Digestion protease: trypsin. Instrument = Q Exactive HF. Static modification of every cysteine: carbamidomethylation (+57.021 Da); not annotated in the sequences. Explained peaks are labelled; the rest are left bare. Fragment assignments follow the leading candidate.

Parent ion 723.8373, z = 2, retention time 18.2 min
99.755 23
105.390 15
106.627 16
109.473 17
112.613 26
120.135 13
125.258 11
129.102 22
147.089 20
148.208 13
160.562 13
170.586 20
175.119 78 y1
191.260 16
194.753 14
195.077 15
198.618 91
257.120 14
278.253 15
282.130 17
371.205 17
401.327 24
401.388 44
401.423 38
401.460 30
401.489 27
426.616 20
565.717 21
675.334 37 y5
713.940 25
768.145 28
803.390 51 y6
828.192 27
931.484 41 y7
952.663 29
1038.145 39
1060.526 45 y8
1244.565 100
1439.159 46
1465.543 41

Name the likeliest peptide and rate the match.
EEQEKQEEIER (confident, 99%)

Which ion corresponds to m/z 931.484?
m/z: 931.484 | Ion: y7 | Description: the last 7 residues (KQEEIER), charge 1+

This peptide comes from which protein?
Ubx6(Yeast)-related (G4VBJ2), residues 126 to 136.